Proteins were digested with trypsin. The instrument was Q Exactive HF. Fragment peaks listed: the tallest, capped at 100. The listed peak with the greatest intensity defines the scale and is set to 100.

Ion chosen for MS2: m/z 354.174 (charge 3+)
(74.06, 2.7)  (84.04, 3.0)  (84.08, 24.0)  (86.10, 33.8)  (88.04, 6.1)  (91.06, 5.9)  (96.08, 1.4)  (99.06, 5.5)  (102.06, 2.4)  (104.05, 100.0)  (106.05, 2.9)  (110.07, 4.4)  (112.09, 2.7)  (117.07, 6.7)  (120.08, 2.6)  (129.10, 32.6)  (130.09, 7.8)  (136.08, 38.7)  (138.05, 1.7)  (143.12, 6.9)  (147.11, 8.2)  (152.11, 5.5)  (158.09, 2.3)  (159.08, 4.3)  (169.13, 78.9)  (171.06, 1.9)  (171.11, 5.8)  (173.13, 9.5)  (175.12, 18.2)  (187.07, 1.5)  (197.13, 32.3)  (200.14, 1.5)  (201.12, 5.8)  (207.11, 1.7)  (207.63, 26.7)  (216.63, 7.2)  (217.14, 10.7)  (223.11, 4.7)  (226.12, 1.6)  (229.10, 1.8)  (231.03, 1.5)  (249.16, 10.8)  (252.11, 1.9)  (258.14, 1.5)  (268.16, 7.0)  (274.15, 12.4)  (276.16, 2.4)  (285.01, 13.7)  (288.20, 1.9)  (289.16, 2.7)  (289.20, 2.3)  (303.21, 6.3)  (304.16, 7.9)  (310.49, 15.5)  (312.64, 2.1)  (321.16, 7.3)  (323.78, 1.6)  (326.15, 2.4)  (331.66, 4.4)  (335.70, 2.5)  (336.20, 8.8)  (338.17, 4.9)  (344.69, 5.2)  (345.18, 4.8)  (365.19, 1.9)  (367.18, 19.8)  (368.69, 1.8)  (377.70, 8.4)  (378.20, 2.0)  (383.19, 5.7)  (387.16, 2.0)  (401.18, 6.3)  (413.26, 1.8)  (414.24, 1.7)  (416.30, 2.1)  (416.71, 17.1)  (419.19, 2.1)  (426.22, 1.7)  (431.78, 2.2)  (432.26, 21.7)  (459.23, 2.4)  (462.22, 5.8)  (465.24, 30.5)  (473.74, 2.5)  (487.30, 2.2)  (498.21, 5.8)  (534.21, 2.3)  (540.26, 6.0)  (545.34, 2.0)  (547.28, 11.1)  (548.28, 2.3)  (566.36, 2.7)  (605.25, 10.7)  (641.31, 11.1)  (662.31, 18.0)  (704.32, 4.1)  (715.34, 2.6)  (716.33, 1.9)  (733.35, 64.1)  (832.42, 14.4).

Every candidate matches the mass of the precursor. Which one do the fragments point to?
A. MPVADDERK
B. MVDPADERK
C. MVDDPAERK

A; MPVADDERK. Matched fragment ions of the b and y series: 16 for A, 9 for B and 7 for C.

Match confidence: 0.99
Matched peaks: 147.11 -> y1, 74.06 -> y1++, 303.21 -> y2, 152.11 -> y2++, 432.26 -> y3, 216.63 -> y3++, 547.28 -> y4, 274.15 -> y4++, 662.31 -> y5, 331.66 -> y5++, 733.35 -> y6, 367.18 -> y6++, 832.42 -> y7, 416.71 -> y7++, 465.24 -> y8++, 310.49 -> y8+++, 229.10 -> b2, 129.10 -> y1-H2O, 130.09 -> y1-NH3, 414.24 -> y3-H2O, 207.63 -> y3-H2O++, 715.34 -> y6-H2O, 716.33 -> y6-NH3, 143.12 -> internal VA-CO, 159.08 -> internal AD-CO, 169.13 -> internal PV-CO, 171.11 -> internal VA, 187.07 -> internal AD, 197.13 -> internal PV, 268.16 -> internal PVA, 383.19 -> internal PVAD, 84.04 -> imm E-H2O, 84.08 -> imm K-NH3, 88.04 -> imm D, 102.06 -> imm E, 104.05 -> imm M, 112.09 -> imm R-NH3